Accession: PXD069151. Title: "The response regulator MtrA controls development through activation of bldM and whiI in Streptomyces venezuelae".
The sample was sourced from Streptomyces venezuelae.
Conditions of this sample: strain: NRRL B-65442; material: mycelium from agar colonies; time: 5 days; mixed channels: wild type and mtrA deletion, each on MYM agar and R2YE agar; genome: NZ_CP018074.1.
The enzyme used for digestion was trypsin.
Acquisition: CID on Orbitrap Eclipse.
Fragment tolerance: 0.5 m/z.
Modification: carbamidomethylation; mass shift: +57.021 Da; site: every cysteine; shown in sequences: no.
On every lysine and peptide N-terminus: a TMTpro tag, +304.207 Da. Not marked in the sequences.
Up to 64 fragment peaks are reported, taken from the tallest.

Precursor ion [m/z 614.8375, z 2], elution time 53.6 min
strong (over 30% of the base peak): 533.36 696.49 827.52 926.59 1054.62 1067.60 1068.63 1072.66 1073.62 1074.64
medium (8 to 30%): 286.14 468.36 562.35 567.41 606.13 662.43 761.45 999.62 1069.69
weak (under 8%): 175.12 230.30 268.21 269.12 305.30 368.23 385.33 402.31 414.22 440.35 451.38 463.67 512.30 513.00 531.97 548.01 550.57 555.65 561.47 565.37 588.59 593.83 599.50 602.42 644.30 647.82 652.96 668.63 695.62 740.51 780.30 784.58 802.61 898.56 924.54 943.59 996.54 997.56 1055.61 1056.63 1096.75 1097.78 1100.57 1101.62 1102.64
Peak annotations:
* 175.12 = y1
* 286.14 = y2-NH3
* 385.33 = y3-NH3
* 402.31 = y3
* 440.35 = a1
* 468.36 = b1
* 533.36 = y4
* 567.41 = b2
* 606.13 = precursor-H2O^2
* 644.30 = y5-H2O
* 662.43 = y5
* 696.49 = b3
* 761.45 = y6
* 827.52 = b4
* 926.59 = b5
* 1054.62 = b6
* 1055.61 = b6 iso1
Peptide call: YVEMVQR
Reliability: 0.99
Alternatives: none in contention
PTMs: only the fixed ones | Calculated mass: 1227.6606 Da | Intensity explained: 39% | Cleavages seen: 6 of 6 | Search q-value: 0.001 | Protein: Transcription-repair-coupling factor (mfd, A0A5P2DKD8) | Protein positions: 516-522 | Species: Streptomyces venezuelae